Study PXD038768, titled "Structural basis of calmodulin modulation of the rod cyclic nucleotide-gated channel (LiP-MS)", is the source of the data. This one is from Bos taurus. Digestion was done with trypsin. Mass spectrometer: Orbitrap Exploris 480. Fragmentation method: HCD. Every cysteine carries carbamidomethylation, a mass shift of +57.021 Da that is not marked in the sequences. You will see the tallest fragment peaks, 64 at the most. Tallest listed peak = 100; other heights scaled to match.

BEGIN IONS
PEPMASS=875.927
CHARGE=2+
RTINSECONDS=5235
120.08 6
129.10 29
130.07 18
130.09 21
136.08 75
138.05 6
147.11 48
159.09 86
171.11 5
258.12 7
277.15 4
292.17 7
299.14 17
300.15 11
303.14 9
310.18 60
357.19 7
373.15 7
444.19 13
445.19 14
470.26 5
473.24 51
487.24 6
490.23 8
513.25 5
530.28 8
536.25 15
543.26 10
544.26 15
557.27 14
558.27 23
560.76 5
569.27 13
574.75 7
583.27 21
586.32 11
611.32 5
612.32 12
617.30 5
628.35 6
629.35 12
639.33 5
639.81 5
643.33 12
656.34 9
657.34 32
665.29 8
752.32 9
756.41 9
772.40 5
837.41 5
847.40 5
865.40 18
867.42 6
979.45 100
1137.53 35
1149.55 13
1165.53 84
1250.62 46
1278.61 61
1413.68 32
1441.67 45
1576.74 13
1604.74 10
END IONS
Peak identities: y1 at 147.11; y2 at 310.18; y3 at 473.24; y4 at 586.32; y5 at 772.40; b4 at 536.25; b5 at 665.29; b6 at 752.32; b7 at 865.40; b8 at 979.45; b8++ at 490.23; b9 at 1165.53; b9++ at 583.27; b10 at 1278.61; b10++ at 639.81; b11 at 1441.67; b12 at 1604.74; y1-H2O at 129.10; y1-NH3 at 130.09; y2-H2O at 292.17; y11-H2O at 1413.68; b2-NH3 at 303.14; b9-NH3++ at 574.75; a7 at 837.41; a9 at 1137.53; a10 at 1250.62; a12 at 1576.74; parent-NH3++ at 867.42; int(IY) at 277.15; int(DESL) at 445.19; Imm-Y at 136.08; Imm-W at 159.09
Candidate peptides:
- YRTDESLNWIYYK	confident
Modifications: none; Formula: C82H115N19O24; Calculated monoisotopic mass: 1749.8362 Da; Matched intensity: 74%; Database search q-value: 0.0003; Species: Bos taurus; Peptide ends: one end was not made by the enzyme